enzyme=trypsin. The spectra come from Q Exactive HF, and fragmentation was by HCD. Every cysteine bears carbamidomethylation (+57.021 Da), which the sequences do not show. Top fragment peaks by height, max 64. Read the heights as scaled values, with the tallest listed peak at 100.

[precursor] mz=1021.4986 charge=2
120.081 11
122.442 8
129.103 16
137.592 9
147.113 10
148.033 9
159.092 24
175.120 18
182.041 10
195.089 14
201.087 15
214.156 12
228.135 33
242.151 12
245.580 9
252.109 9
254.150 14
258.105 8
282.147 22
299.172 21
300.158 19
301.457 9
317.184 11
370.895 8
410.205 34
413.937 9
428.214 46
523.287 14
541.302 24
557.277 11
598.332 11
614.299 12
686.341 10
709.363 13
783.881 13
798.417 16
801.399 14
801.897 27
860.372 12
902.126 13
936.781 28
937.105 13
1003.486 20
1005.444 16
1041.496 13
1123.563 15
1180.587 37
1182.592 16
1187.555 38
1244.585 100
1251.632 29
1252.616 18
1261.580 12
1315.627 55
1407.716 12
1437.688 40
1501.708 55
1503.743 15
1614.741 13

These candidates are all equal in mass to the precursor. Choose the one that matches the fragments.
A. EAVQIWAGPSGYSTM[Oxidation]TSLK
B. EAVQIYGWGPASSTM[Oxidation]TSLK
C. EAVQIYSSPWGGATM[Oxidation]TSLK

It's A: EAVQIWAGPSGYSTM[Oxidation]TSLK. The counts of b and y ions that match are 11 for A, 6 for B and 6 for C.

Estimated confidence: 99%
Peak labels: {"129.103": "y(1)-H2O", "147.113": "y(1)", "159.092": "immonium W", "201.087": "b(2)", "214.156": "QI-CO internal", "228.135": "VQ internal", "242.151": "QI internal", "282.147": "b(3)-H2O", "299.172": "AVQ internal", "300.158": "b(3)", "410.205": "b(4)-H2O", "428.214": "b(4)", "523.287": "b(5)-H2O", "541.302": "b(5)", "709.363": "b(6)-H2O", "798.417": "b(7)", "1003.486": "y(9)", "1123.563": "y(11)-CH4SO", "1180.587": "y(12)-CH4SO", "1187.555": "y(11)", "1244.585": "y(12)", "1251.632": "y(13)-CH4SO", "1315.627": "y(13)", "1501.708": "y(14)"}